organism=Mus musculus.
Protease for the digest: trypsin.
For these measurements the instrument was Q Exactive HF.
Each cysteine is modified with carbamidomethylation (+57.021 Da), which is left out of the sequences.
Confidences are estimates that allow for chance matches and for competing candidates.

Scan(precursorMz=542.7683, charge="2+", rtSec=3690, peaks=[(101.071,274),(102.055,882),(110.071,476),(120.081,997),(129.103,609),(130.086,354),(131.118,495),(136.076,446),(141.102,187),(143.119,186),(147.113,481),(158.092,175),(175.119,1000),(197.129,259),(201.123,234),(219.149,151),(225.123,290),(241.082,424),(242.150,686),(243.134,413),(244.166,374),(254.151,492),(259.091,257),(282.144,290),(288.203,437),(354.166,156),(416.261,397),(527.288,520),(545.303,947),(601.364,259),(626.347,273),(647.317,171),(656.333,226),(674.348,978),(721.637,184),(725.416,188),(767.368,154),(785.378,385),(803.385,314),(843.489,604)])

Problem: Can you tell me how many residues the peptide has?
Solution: It contains 9 residues.

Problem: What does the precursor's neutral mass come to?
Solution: In daltons, 1083.522, from (m/z − 1.00728) × 2.

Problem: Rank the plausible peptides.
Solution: [Gln->pyro-Glu]-QGLEEEQLR
Probability: 0.99

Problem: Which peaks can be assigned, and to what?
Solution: 101.071 imm. Q | 102.055 imm. E | 158.092 y1-NH3 | 175.119 y1 | 254.151 a3 | 282.144 b3 | 288.203 y2 | 416.261 y3 | 527.288 y4-H2O | 545.303 y4 | 656.333 y5-H2O | 674.348 y5 | 785.378 y6-H2O | 803.385 y6

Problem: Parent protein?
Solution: Trichohyalin (Tchh, A0A0B4J1F9), residues 1110 to 1118.

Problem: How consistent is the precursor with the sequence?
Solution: Calc. m/z 542.7671, error +2.2 ppm.

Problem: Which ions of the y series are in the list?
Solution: y1, y2, y3, y4, y5 and y6.